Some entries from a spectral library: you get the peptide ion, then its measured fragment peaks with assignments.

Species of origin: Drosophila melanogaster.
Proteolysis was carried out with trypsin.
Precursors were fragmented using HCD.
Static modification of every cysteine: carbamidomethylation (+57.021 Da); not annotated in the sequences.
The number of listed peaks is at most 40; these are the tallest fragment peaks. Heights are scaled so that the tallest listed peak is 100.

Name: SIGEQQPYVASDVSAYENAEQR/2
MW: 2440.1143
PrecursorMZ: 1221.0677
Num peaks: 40
173.130 8 a2
175.120 6 y1
187.072 12 internal GE
201.124 7 b2
209.980 100
209.991 6
239.115 7
240.099 7
257.126 18 internal QQ
303.179 16 y2
303.397 28
315.131 15 internal GEQ
369.179 5 b4-H2O
387.189 8 b4
443.192 8 internal GEQQ
480.212 5
497.238 9 b5-H2O
503.260 5 y4
515.248 10 b5
532.276 8
608.271 8
617.303 15 y5
625.297 9 b6-H2O
626.285 7 b6-NH3
643.307 17 b6
746.346 12 y6
802.374 5
909.408 19 y7
980.448 11 y8
1002.496 6 b9
1067.479 34 y9
1074.604 49
1089.510 6
1166.546 17 y10
1281.578 5 y11
1368.606 29 y12
1368.788 74
1439.646 55 y13
1538.710 11 y14
1798.833 55 y16
Probability: 99%

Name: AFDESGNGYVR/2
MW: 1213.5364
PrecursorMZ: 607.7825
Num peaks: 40
120.082 100 imm F
129.103 41
130.066 42
130.087 10
136.076 10 imm Y
147.114 34
159.092 25
175.120 23 y1
191.119 97 a2
204.135 19
217.083 17 internal ES
219.114 31 b2
235.094 25
245.078 13 internal DE
249.125 13
258.110 12
259.109 8
260.198 44
263.103 19 internal FD
274.120 13
274.189 8 y2
277.119 26
292.130 16
302.152 12
303.397 31
317.220 12
330.146 26
331.236 33
334.141 20 b3
348.157 73
404.252 13
478.306 12
494.276 13 y4
589.337 35
665.340 39 y6
706.322 10
752.372 72 y7
881.415 39 y8
979.435 13
996.443 89 y9
Probability: 90%

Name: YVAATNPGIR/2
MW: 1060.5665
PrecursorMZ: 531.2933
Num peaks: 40
110.072 3
119.050 2
129.103 5
136.076 63 imm Y
143.082 2 internal AA
143.118 2 internal VA-CO
147.114 2
158.097 5
171.113 2 internal VA
175.120 5 y1
185.108 2
190.123 2
195.089 2
210.026 3
210.080 3
232.113 3
235.145 78 a2
263.140 23 b2
271.141 1
288.204 2 y2
303.407 4
334.177 7 b3
403.231 2
425.252 7 y4-NH3
442.279 12 y4
514.304 2
539.296 2 y5-NH3
556.323 7 y5
657.371 17 y6
675.397 3
675.907 2
728.408 21 y7
781.435 3 y8-H2O
782.427 2
799.445 100 y8
816.447 2
849.414 3
853.528 2
887.396 3
898.511 5 y9
Probability: 99%